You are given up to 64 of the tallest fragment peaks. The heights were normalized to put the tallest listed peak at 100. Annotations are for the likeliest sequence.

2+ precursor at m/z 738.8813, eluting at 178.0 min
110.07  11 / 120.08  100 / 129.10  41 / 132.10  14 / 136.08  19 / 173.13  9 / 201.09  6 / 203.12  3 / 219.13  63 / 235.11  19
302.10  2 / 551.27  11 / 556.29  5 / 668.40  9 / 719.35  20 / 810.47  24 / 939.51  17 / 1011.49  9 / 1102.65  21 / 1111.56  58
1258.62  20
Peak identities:
- y1+, 132.10
- y2+, 219.13
- b6+, 668.40
- b8+, 810.47
- b9+, 939.51
- b11+, 1111.56
- b11++, 556.29
- b12+, 1258.62
- AE internal, 201.09
- FS internal, 235.11
- EGD internal, 302.10
- imm F, 120.08
Sequences that fit:
#1 KPLSELAAEGDFSL 90%
Modifications: none; Formula: C66H105N15O23; Share of listed intensity explained: 70%; Organism: Pseudomonas putida

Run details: Source species: Pseudomonas putida KT2440. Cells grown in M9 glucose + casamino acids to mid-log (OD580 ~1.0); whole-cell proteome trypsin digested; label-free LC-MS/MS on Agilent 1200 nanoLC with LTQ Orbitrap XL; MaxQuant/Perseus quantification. Recorded for this sample: strain: PaW85 (KT2440 isogenic); material: whole cells; genotype: truA deletion; medium: M9 glucose + casamino acids; time: mid-log phase. Proteolytic enzyme: trypsin. Measurements were performed with LTQ Orbitrap XL as the instrument.